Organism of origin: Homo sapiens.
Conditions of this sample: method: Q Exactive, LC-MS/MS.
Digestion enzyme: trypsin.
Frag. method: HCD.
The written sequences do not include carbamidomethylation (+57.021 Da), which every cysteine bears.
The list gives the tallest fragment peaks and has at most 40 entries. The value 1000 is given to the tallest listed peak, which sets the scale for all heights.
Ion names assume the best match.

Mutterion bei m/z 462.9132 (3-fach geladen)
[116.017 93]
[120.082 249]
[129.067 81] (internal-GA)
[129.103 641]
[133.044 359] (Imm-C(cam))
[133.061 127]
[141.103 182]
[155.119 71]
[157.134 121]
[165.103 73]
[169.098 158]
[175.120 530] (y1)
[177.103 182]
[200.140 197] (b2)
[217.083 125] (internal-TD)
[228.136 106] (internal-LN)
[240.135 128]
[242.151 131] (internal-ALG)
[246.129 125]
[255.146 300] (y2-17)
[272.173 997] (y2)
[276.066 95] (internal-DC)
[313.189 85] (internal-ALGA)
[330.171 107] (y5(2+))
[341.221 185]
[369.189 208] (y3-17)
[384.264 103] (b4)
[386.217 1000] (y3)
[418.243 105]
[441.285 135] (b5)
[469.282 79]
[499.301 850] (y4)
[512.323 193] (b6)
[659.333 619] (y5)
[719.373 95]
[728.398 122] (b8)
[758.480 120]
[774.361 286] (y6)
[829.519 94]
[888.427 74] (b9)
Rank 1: AKALGATDCLNPR
ID confidence: very high, 98%
Modifications: only the fixed ones
Theoretical neutral mass: 1385.7085 Da
Protein: All-trans-retinol dehydrogenase [NAD(+)] ADH4 (ADH4, P08319)
Position in protein: 238-250
Protein's organism: Homo sapiens
Observed mass: 1385.718 Da